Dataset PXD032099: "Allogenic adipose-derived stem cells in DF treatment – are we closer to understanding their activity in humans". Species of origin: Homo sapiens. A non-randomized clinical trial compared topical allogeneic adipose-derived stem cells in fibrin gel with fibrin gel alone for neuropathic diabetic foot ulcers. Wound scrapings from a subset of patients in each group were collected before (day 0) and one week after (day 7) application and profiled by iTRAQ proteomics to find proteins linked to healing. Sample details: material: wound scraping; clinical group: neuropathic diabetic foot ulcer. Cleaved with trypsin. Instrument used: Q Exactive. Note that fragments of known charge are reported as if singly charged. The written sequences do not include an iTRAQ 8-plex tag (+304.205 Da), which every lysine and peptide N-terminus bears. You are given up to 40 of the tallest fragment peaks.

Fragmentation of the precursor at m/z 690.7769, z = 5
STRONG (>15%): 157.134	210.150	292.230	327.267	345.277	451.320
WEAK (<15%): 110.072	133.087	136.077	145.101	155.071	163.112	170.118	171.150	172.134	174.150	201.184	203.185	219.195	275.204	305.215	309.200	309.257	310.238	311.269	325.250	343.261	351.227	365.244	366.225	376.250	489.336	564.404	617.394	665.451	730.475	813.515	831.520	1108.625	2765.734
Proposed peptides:
1. AIQLTYNPDESSKPNM[Oxidation]IDAATLK isolated at M+1 (75%)
2. AIQLTYNPDESSKPN[Deamidated]M[Oxidation]IDAATLK (10%)
3. something else (15%)
The 1 Da shift has two readings: isotope or deamidation.
Protein match: Fibrinogen gamma chain (FGG, P02679)
Residues: 89-111
Protein's organism: Homo sapiens
Measured neutral mass: 3448.848 Da (M+1 peak)
Peak labels (first sequence):
imm(Y) 136.077
cleaved tag 305.215
b1 376.250
y1 451.320
b2 489.336
y2 564.404
b3 617.394
y3 665.451
b4 730.475
b5-H2O 813.515
b5 831.520
b7 1108.625